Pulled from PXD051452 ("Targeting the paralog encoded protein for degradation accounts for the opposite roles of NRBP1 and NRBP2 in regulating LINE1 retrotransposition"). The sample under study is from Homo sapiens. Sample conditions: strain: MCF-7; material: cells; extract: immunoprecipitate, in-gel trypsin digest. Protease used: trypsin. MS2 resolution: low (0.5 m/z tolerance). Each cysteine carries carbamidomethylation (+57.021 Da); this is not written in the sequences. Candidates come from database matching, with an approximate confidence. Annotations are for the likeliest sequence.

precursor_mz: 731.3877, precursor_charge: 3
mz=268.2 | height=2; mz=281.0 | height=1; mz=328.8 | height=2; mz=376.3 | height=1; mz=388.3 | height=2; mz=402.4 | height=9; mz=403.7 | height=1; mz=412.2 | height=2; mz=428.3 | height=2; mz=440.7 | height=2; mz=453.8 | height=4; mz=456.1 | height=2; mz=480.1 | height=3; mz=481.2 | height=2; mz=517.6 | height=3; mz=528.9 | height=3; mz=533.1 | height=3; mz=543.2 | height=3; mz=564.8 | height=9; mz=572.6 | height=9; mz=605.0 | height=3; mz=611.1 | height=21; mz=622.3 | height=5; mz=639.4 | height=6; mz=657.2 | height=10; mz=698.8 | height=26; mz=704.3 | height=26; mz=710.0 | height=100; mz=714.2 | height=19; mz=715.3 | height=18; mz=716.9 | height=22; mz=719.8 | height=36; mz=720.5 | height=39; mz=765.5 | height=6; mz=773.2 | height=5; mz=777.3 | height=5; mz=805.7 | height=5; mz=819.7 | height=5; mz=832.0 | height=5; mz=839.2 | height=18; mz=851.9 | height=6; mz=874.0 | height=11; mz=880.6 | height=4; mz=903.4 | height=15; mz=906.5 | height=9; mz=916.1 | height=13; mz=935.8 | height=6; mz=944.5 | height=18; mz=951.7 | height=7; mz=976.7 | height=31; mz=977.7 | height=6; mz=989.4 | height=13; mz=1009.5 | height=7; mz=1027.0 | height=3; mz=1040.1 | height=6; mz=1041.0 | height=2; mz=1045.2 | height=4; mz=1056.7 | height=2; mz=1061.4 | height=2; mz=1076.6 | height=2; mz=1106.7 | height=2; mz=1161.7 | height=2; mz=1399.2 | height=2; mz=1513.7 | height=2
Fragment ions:
402.4,y3 +KVR
880.6,y7
533.1,y9^2+ +LA
611.1,y10^2+ +R
839.2,y14^2+
903.4,y15^2+ +Q
976.7,y16^2+ +M[Oxidation]
1027.0,y17^2+ +T
564.8,b9^2+
657.2,b11^2+ +LA
1009.5,b17^2+
944.5,a8
Possible sequences: {"[Delta:H(2)C(2)]-LTM[Oxidation]QNLNDRLASYLDKVR": "probable"}
Precursor error: -0.3 ppm; Backbone bonds with an ion: 9 of 17; Measured neutral mass: 2191.141 Da